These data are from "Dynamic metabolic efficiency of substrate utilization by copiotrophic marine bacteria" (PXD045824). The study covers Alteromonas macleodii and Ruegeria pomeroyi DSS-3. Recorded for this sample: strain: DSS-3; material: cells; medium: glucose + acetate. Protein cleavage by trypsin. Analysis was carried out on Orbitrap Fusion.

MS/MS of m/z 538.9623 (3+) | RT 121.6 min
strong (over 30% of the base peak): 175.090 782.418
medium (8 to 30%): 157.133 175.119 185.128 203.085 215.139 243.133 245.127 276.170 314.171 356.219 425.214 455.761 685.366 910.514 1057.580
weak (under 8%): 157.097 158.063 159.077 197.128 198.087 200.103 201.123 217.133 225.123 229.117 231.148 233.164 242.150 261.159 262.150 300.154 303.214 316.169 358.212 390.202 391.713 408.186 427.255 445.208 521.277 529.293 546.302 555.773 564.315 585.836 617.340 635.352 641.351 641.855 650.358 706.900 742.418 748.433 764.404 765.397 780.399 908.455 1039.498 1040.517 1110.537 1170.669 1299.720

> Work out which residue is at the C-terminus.
Arginine (R).

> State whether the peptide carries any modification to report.
Modifications to report: none.

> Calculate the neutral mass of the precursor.
1613.865 Da, the result of (m/z minus 1.00728) times 3.

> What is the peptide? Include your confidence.
  MALELFKPFIYSR [0.99]

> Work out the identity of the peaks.
175.119 y1, 262.150 y2, 425.214 y3, 685.366 y5, 782.418 y6, 391.713 y6++, 910.514 y7, 455.761 y7++, 1057.580 y8, 529.293 y8++, 1170.669 y9, 585.836 y9++, 650.358 y10++, 706.900 y11++, 742.418 y12++, 203.085 b2, 316.169 b3, 445.208 b4, 245.127 y2-NH3, 408.186 y3-NH3, 521.277 y4-NH3, 764.404 y6-H2O, 765.397 y6-NH3, 641.351 y10-H2O++, 175.090 a2, 215.139 LE-CO internal, 225.123 LE-H2O internal, 233.164 LF-CO internal, 243.133 LE internal, 261.159 LF internal, 276.170 FK internal, 314.171 ALE internal, 356.219 LEL internal, 358.212 PFI internal, 390.202 ELF internal, 427.255 ALEL internal, 641.855 y10-H2O++ M+1
Probably co-isolated: AIGVAQSALDIAMQYAQDRK, 4+, precursor 538.03. Ions: 185.128 b2, 242.150 b3, 303.214 y2, 546.302 y4, 617.340 y5, 780.399 y6, 908.455 y7, 1039.498 y8, 1110.537 y9